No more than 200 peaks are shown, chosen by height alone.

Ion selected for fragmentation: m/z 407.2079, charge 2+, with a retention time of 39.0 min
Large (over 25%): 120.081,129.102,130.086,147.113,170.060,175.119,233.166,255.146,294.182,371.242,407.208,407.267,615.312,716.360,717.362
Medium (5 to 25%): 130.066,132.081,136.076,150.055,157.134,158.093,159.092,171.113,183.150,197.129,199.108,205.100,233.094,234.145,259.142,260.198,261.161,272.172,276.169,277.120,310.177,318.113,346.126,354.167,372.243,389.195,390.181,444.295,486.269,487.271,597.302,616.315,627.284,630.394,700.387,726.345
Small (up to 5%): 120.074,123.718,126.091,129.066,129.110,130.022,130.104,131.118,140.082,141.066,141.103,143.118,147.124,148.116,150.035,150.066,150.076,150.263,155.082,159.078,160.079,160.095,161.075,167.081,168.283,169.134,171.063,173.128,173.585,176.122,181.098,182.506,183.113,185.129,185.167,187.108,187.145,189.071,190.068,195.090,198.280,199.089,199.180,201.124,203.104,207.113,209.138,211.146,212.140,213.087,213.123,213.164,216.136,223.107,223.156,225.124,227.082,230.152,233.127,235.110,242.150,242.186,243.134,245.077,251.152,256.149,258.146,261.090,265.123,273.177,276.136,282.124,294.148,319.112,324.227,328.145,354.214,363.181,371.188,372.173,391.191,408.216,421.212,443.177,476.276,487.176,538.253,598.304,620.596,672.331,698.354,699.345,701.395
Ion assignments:
158.093,y1-NH3
171.113,a2
175.119,y1
176.122,y1 M+1
181.098,b2-H2O
199.108,b2
255.146,y2-NH3
256.149,y2-NH3 M+1
272.172,y2
273.177,y2 M+1
346.126,TED internal
354.214,y3-NH3
371.242,y3
372.243,y3 M+1
407.208,prec 2+
443.177,b4
486.269,y4
487.271,y4 M+1
597.302,y5-H2O
598.304,y5-H2O M+1
615.312,y5
616.315,y5 M+1
698.354,y6-H2O
716.360,y6
717.362,y6 M+1
Proposed peptide: PTEDVPR
Confidence: very strong
Modifications: none
Formula: C34H56N10O13
Theoretical neutral mass: 812.4028 Da
Intensity explained: 41%
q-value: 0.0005
From protein: Large ribosomal subunit protein eL6 (Rpl6, P47911)
Taxon: Mus musculus
Observed mass: 812.401 Da
Peptide ends: one end was not made by the enzyme
Residues whose order the peaks leave open: none

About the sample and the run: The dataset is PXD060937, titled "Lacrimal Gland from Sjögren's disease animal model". The sample was prepared from Mus musculus. Recorded for this sample: material: lacrimal gland; strain: BALB/c; health: healthy control; time: 38 weeks of age; extract: urea lysate, S-Trap tryptic digest. The digest was prepared with trypsin. Mass spectrometer Orbitrap Fusion ETD, fragmentation HCD.